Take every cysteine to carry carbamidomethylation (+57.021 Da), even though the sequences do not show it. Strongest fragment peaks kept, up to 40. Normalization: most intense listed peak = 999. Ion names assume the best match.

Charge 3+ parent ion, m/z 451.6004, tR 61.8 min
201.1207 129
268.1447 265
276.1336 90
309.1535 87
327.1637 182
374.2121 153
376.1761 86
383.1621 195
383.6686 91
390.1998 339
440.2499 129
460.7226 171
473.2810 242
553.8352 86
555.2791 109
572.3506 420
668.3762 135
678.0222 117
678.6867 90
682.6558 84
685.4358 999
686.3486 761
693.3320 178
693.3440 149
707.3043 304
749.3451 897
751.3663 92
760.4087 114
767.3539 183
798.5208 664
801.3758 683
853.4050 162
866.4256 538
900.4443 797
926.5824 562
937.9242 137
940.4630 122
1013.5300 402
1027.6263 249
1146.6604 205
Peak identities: 201.1207 (a2), 309.1535 (internal PTQ-H2O), 327.1637 (internal PTQ), 374.2121 (y3), 440.2499 (internal PTQI), 473.2810 (y4), 553.8352 (y10-H2O++), 555.2791 (b5), 572.3506 (y5), 685.4358 (y6), 798.5208 (y7), 926.5824 (y8), 1027.6263 (y9)
First choice: IDPTQILVVAQR
Conf.: secure, 99%
Not ruled out: none found
Formula: C60H105N17O18
Monoisotopic mass: 1351.7823 Da
Precursor mass error: -2.2 ppm
Intensity explained: 35%
Cleavages seen: 7 of 11
Taxon: Cuniculiplasma divulgatum
Precursor neutral mass: 1351.779 Da
Order not fixed by the main ion series: I1-P3, A10-R12

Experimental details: Sample source (organism): Cuniculiplasma divulgatum. Conditions of this sample: strain: S5 (JCM 30642T); material: cells; medium: modified DSMZ medium 88. Digestion of the proteins employed trypsin.